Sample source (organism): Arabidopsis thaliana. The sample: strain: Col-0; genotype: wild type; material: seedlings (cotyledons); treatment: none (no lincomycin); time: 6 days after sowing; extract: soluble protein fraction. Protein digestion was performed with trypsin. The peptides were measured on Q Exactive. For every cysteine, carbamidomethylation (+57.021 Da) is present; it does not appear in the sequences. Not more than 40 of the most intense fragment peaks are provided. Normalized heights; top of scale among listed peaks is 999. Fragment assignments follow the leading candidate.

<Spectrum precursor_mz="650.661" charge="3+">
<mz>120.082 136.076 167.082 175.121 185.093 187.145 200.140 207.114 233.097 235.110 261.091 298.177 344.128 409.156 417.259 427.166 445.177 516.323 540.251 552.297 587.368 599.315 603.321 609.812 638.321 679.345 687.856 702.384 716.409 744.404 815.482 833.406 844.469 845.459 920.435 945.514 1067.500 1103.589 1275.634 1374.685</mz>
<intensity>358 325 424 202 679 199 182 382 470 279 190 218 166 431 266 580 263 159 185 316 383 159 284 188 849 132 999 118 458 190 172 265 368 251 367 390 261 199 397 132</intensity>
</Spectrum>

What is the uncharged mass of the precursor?
The expression (m/z − 1.00728) × 3 evaluates to 1948.961 Da.

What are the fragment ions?
175.121	y1+
417.259	y3+
516.323	y4+
587.368	y5+
716.409	y6+
844.469	y7+
945.514	y8+
1103.589	y10+
552.297	y10++
609.812	y11++
1275.634	y12+
638.321	y12++
687.856	y13++
744.404	y14++
845.459	y16++
261.091	b2+
679.345	y13-NH3++
344.128	b3-H2O+
445.177	b4-H2O+
233.097	a2+

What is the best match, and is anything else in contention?
EMTTIVGDGTTQEAVNKR - firm, 99%